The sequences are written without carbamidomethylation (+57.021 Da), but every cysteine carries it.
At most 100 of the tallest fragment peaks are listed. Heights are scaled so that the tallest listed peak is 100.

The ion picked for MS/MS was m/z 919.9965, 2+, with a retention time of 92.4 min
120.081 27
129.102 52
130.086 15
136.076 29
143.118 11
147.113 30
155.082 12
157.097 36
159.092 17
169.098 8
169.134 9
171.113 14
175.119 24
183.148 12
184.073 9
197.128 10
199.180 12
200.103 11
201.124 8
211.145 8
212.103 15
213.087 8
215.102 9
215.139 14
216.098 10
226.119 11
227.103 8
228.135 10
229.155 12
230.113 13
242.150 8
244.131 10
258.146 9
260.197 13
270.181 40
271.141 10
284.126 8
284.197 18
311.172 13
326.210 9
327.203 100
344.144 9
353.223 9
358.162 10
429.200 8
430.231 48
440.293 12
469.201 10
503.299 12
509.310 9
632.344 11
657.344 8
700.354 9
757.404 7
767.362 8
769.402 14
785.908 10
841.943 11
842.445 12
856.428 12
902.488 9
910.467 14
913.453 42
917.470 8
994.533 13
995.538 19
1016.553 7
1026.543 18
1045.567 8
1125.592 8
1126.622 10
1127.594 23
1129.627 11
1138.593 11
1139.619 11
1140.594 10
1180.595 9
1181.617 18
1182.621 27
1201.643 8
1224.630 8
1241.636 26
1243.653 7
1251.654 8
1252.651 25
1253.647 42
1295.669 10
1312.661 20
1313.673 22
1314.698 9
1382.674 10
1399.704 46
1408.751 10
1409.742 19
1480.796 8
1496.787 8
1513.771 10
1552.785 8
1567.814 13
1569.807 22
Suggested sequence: (carb)-LIGLSANTLGSHEGWIK
Confidence: 90%
Other contenders: none in contention
PTMs: carbamylation on the N-terminus
Calculated mass: 1837.9686 Da
Cleavages seen: 15 of 16
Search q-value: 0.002
Protein match: Peroxiredoxin 1 (PRX1, A0ABP0BME0)
Neutral mass: 1837.978 Da
Stretches of unproven order: G14-W15
Fragment matches:
129.102,a1
130.086,y1-NH3
147.113,y1
157.097,b1
159.092,immonium W
258.146,internal-GLS
260.197,y2
270.181,b2
284.197,internal-IGL
327.203,b3
440.293,b4
503.299,y4
509.310,b5-H2O
632.344,y5
700.354,y13 2+
769.402,y6
841.943,y16 2+
842.445,y16 2+ iso1
856.428,y7
913.453,y8
1026.543,y9
1127.594,y10
1241.636,y11
1312.661,y12
1313.673,y12 iso1
1382.674,y13-NH3
1399.704,y13
1552.785,y15-NH3
1569.807,y15

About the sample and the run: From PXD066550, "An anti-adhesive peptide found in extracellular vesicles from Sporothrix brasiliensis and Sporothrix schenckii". Organism of origin: Sporothrix sp. The digest was prepared with trypsin. Instrument: Orbitrap Exploris 480 (fragmentation by HCD).